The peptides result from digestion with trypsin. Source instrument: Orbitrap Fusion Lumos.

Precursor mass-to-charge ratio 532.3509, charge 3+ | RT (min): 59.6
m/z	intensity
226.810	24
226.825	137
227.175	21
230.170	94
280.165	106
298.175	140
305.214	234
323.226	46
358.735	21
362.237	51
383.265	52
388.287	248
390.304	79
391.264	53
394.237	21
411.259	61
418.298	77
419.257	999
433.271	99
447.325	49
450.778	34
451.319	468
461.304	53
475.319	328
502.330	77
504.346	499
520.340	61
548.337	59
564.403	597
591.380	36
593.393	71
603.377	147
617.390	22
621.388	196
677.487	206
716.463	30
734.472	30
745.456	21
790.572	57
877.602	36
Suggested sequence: TSK(+304.21)PSLILK(+304.21)
Reliability: very high, 99%
Could also be: none
Elemental formula: C61[13C]14H133N13[15N]4O19 | Theoretical neutral mass: 1594.0315 Da | Matched intensity: 42% | Bonds covered: 6 of 8 | Source protein: thymidine phosphorylase (pdp, Q6MGR7) | Residues: 428-436 | Species: Bdellovibrio bacteriovorus | Residues the ladder does not order: T1-K3
Assigned peaks: 564.40 = y2, 451.32 = y1, 305.21 = intact tag, 677.49 = y3, 621.39 = b3, 603.38 = b3-H2O, 298.18 = int(PSL), 280.17 = int(PSL-H2O), 593.39 = a3, 411.26 = int(PSLI), 790.57 = y4, 877.60 = y5, 450.78 = b6-H2O^2, 617.39 = int(SK(+304.21)P), 394.24 = b5-H2O^2